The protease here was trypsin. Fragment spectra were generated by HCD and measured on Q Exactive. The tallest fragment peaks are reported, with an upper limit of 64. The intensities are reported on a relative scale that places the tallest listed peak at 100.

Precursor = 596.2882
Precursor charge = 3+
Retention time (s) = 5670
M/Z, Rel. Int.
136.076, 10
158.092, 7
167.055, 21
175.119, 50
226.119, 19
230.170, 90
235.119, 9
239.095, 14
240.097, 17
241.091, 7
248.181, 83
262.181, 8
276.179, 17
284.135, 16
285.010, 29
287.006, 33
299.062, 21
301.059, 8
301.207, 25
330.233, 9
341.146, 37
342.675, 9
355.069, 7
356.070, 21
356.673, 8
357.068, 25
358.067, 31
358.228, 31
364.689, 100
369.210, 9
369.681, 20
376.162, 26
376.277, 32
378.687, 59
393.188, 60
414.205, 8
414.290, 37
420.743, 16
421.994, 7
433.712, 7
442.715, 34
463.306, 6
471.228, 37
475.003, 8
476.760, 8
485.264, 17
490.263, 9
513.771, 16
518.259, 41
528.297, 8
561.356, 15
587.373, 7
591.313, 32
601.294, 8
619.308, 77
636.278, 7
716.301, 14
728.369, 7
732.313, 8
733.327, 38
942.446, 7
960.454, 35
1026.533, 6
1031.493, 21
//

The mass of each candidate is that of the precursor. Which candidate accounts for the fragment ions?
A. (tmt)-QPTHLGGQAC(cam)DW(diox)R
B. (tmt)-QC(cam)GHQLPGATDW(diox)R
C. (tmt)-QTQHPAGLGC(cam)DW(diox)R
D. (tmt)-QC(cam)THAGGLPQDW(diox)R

The answer is D.

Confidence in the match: very likely
Explained peaks: 158.09 [y1-NH3], 175.12 [y1], 226.12 [int(PQ)], 230.17 [whole tag], 330.23 [a1], 341.15 [int(PQD)], 358.23 [b1], 369.68 [b4-H2O(2+)], 376.16 [y2-NH3], 378.69 [b4(2+)], 393.19 [y2], 414.21 [b5(2+)], 433.71 [b6-H2O(2+)], 442.72 [b6(2+)], 471.23 [b7(2+)], 490.26 [a2], 518.26 [b2], 591.31 [a3], 601.29 [b3-H2O], 619.31 [b3], 636.28 [y4], 716.30 [y5-NH3], 733.33 [y5], 942.45 [y8-H2O], 960.45 [y8], 1031.49 [y9]